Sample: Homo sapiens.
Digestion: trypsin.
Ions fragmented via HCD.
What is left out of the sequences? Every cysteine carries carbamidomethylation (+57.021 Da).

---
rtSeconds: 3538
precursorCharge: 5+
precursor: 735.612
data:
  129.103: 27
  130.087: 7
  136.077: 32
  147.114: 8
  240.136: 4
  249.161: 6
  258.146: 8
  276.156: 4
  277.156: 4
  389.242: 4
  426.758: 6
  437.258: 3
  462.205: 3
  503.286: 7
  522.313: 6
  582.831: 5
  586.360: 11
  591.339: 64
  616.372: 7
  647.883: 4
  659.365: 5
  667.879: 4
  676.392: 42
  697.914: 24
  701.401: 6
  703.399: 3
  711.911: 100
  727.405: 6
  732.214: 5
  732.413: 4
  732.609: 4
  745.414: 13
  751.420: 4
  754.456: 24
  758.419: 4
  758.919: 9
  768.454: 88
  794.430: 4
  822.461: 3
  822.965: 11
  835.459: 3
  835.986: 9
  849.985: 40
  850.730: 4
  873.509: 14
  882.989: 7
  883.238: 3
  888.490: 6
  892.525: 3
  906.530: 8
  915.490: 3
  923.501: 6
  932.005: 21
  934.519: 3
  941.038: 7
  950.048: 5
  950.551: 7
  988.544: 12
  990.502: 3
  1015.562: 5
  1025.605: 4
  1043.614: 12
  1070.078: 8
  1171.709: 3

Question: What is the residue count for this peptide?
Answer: 32 residues.

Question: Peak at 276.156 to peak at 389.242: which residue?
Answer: The peaks are 113.086 apart, matching leucine or isoleucine (L/I) with residue mass 113.084.

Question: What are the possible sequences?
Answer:
1. RSIRLPETIDLGALYLSMKDTEKGIKELNLEK [99%]

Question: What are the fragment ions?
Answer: [(129.103, "y1-H2O+"), (130.087, "y1-NH3+"), (136.077, "imm Y"), (147.114, "y1+"), (249.161, "internal LY-CO"), (258.146, "y2-H2O+"), (276.156, "y2+"), (277.156, "internal LY"), (389.242, "y3+"), (426.758, "b7++"), (437.258, "y7++"), (462.205, "internal SMKD"), (503.286, "y4+"), (522.313, "y9++"), (582.831, "b10-NH3++"), (586.360, "y10++"), (591.339, "b10++"), (616.372, "y5+"), (647.883, "b11++"), (659.365, "y17+++"), (667.879, "b12-NH3++"), (676.392, "b12++"), (701.401, "y12++"), (703.399, "b13-NH3++"), (711.911, "b13++"), (727.405, "y6-H2O+"), (732.214, "p-NH3^5"), (732.413, "p-NH3^5 13C"), (732.609, "p-NH3^5 13C2"), (745.414, "y6+"), (751.420, "y19+++"), (758.419, "b20+++"), (758.919, "y13++"), (768.454, "b14++"), (822.965, "y14++"), (849.985, "b15++"), (873.509, "y7+"), (888.490, "y15++"), (906.530, "b16++"), (932.005, "y16++"), (934.519, "b25+++"), (941.038, "b17-H2O++"), (950.048, "b17++"), (950.551, "b17++ 13C"), (988.544, "y17++"), (1015.562, "b18++"), (1025.605, "y9-H2O+"), (1043.614, "y9+"), (1070.078, "y18++"), (1171.709, "y10+")]

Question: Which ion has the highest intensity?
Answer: The peak at m/z 711.911 comes from b13++, that is, the first 13 residues (RSIRLPETIDLGA), charge 2+.

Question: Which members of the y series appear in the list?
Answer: y1, y2, y3, y4, y5, y6, y7, y9, y10, y12, y13, y14, y15, y16, y17, y18 and y19.